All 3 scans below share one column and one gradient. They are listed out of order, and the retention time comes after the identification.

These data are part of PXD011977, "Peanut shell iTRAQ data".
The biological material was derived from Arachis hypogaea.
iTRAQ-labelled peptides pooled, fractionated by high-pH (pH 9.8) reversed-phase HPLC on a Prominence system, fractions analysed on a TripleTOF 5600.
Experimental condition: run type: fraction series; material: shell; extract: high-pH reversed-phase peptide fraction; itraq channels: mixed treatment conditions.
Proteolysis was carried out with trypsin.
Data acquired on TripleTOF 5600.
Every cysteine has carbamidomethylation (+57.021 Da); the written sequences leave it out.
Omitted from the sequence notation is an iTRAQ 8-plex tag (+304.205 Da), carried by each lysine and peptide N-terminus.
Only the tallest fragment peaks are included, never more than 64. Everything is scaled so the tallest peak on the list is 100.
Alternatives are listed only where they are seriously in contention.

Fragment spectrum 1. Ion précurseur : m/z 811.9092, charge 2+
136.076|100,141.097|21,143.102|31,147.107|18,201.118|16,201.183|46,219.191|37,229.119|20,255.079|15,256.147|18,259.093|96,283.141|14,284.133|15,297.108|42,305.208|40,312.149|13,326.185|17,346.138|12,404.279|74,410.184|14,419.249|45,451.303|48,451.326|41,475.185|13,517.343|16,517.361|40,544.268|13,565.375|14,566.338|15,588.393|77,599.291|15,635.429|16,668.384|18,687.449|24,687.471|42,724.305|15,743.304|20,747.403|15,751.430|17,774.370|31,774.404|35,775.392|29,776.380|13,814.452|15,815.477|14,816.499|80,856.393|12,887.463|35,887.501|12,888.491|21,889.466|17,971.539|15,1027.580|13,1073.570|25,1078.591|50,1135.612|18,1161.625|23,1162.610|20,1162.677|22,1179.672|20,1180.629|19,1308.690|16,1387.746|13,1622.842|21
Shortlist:
  VIAVEFDTFYD (confident)
What each peak is: 297.11 (y2) | 404.28 (b1) | 517.36 (b2) | 588.39 (b3) | 687.47 (b4) | 816.50 (b5) | 1078.59 (b7) | 1179.67 (b8) | 1161.63 (b8-H2O) | 1308.69 (b9-H2O) | 136.08 (immonium Y) | 305.21 (intact tag)
RT (min): 56.3

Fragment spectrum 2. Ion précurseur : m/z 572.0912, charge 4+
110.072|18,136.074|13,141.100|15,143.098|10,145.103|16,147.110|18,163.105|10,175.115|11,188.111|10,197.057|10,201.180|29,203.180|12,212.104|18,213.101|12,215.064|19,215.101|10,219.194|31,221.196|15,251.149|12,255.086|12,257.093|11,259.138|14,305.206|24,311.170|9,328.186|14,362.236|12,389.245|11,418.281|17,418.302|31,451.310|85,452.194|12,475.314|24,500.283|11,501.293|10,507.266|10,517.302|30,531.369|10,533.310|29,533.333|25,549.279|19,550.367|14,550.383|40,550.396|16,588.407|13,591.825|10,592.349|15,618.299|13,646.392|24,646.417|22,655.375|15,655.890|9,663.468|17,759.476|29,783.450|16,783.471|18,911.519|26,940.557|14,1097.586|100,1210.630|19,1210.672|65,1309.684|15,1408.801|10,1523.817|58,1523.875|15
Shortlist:
  IN(+0.98)LHQADLVVDVLVK (fairly confident)
What each peak is: 451.31 (y1) | 550.38 (y2) | 663.47 (y3) | 418.30 (b1) | 533.33 (b2) | 646.42 (b3) | 783.47 (b4) | 911.52 (b5) | 1097.59 (b7) | 1210.67 (b8) | 655.38 (b9++) | 1408.80 (b10) | 1523.82 (b11) | 215.10 (internal VD) | 251.15 (internal LH) | 328.19 (internal DLV) | 110.07 (immonium H)
RT (min): 48.1

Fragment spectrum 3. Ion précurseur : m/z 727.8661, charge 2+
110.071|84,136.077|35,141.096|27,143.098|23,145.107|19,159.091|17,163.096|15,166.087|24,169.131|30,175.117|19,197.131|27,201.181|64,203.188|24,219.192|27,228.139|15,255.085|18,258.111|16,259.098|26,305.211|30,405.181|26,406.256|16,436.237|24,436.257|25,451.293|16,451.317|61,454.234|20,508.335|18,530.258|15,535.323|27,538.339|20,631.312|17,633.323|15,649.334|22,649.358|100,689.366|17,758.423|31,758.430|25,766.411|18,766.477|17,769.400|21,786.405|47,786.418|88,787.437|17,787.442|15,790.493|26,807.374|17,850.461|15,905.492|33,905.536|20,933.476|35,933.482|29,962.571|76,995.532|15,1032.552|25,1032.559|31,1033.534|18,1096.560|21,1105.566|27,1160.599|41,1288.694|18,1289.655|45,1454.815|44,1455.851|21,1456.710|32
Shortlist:
  MVNHFVQEF (confident)
What each peak is: 166.09 (y1) | 436.26 (b1) | 535.32 (b2) | 649.36 (b3) | 786.42 (b4) | 933.48 (b5) | 1032.56 (b6) | 1160.60 (b7) | 1289.66 (b8) | 405.18 (y3-H2O) | 769.40 (b4-NH3) | 758.42 (a4) | 905.49 (a5) | 110.07 (immonium H) | 305.21 (intact tag)
RT (min): 34.0